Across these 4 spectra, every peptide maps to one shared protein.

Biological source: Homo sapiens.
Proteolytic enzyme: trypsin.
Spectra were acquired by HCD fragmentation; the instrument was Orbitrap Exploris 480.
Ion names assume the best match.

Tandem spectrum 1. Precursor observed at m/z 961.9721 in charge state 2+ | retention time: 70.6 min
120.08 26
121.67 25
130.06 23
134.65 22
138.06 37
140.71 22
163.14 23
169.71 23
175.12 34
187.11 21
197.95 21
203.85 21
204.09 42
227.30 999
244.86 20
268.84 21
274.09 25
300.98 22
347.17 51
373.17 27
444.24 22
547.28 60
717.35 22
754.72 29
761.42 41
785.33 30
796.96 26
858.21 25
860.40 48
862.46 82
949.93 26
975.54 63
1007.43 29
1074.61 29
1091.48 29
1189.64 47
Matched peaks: 175.12 y(1) +R | 347.17 y(3) +GD | 547.28 y(5) +SL | 761.42 y(7) +TL | 862.46 y(8) +T | 975.54 y(9) +L | 1074.61 y(10) +V | 1189.64 y(11) +D | 373.17 b(4) | 717.35 y(13)-H2O^2+ | 785.33 b(8)-CH4SO
ID: LGSDVDM[Oxidation]DVLTTLSLGDR
Match probability: 99%

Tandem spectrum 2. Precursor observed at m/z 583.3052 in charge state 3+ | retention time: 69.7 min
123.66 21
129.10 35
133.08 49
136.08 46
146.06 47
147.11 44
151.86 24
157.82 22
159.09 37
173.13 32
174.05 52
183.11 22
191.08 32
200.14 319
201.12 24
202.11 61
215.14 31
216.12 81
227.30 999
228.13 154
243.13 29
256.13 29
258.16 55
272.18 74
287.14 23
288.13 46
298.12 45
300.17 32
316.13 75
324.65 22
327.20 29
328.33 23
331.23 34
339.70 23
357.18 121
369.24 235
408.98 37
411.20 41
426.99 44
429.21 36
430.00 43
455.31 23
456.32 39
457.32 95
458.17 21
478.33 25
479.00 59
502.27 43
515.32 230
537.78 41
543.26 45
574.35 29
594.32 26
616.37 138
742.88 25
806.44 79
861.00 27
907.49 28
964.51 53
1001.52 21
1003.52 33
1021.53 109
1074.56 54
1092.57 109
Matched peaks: 147.11 y(1) +K | 331.23 y(3) +AL | 515.32 y(5) +PS | 258.16 y(5)^2+ | 616.37 y(6) +T | 806.44 y(7) +W[Trp->Kynurenin] | 907.49 y(8) +T | 964.51 y(9) +G | 1021.53 y(10) +G | 1092.57 y(11) +A | 228.13 b(2) +NL | 357.18 b(3) +E | 543.26 b(4) +W | 129.10 y(1)-H2O | 201.12 y(4)-NH3^2+ | 300.17 y(6)-NH3^2+ | 1003.52 y(10)-H2O | 502.27 y(10)-H2O^2+ | 1074.56 y(11)-H2O | 537.78 y(11)-H2O^2+ | 594.32 y(12)-H2O^2+ | 200.14 a(2) | 256.13 internal PSA | 287.14 internal AGGT | 411.20 internal LEW-H2O | 429.21 internal LEW | 159.09 immonium W
ID: NLEWIAGGTW[Trp->Kynurenin]TPSALK
Match probability: 90%

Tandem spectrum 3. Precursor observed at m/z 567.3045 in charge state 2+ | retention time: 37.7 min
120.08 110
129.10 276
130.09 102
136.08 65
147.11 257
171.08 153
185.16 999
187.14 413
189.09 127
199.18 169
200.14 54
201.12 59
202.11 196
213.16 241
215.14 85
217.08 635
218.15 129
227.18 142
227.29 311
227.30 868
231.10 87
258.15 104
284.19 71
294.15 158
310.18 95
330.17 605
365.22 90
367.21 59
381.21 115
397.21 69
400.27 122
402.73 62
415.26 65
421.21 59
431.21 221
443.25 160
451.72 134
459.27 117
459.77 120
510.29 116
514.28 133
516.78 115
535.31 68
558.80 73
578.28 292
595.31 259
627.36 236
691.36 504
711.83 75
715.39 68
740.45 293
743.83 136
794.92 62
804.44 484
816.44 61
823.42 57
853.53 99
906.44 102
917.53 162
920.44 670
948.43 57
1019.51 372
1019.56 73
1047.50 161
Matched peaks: 147.11 y(1) +K | 294.15 y(2) +M[Oxidation] | 431.21 y(3) +H | 578.28 y(4) +F | 691.36 y(5) +L | 804.44 y(6) +L | 402.73 y(6)^2+ | 917.53 y(7) +I | 459.27 y(7)^2+ | 516.78 y(8)^2+ +D | 217.08 b(2) +TD | 330.17 b(3) +I | 443.25 b(4) +L | 129.10 y(1)-H2O | 130.09 y(1)-NH3 | 367.21 y(3)-CH4SO | 514.28 y(4)-CH4SO | 627.36 y(5)-CH4SO | 740.45 y(6)-CH4SO | 853.53 y(7)-CH4SO | 189.09 a(2) | 415.26 a(4) | 535.31 precursor-CH4SO^2+ | 120.08 immonium F | 459.77 y(7)^2+ isotope
ID: TDILLFHM[Oxidation]K
Match probability: 99%

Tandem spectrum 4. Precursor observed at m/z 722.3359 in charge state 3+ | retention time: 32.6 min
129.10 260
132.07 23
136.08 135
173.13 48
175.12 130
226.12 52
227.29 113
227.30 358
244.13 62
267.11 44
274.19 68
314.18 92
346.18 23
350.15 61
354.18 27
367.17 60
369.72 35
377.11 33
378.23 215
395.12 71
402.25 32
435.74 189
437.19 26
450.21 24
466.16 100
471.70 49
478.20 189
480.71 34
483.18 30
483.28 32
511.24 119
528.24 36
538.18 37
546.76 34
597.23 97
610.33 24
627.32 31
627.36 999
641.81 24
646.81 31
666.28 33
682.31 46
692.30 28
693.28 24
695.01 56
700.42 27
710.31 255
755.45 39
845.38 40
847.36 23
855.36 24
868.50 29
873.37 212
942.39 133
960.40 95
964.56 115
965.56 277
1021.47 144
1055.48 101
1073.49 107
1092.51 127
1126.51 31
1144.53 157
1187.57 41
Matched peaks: 175.12 y(1) +R | 274.19 y(2) +V | 402.25 y(3) +Q | 627.36 y(5) +PQ | 314.18 y(5)^2+ | 755.45 y(6) +K | 378.23 y(6)^2+ | 435.74 y(7)^2+ +D | 1021.47 y(8) +C[Trioxidation] | 511.24 y(8)^2+ | 1092.51 y(9) +A | 546.76 y(9)^2+ | 646.81 y(11)^2+ +SI | 267.11 b(2) +HE | 483.18 b(4) +SE | 597.23 b(5) +N | 710.31 b(6) +L | 873.37 b(7) +Y | 437.19 b(7)^2+ | 960.40 b(8) +S | 480.71 b(8)^2+ | 1073.49 b(9) +I | 1144.53 b(10) +A | 610.33 y(5)-NH3 | 369.72 y(6)-NH3^2+ | 692.30 b(6)-H2O | 693.28 b(6)-NH3 | 855.36 b(7)-H2O | 942.39 b(8)-H2O | 471.70 b(8)-H2O^2+ | 1055.48 b(9)-H2O | 528.24 b(9)-H2O^2+ | 1126.51 b(10)-H2O | 682.31 a(6) | 845.38 a(7) | 226.12 internal PQ | 244.13 internal DK | 354.18 internal PQQ | 395.12 internal C[Trioxidation]DK | 466.16 internal AC[Trioxidation]DK | 136.08 immonium Y
ID: HESENLYSIAC[Trioxidation]DKPQQVR
Match probability: 90%

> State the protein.
Collagen alpha-2(VI) chain (COL6A2, P12110).

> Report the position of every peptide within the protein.
TDILLFHMK (63-71), NLEWIAGGTWTPSALK (693-708), HESENLYSIACDKPQQVR (767-784), LGSDVDMDVLTTLSLGDR (976-993).

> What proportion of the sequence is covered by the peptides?
They cover 6% of the protein, 61 of its 1019 residues.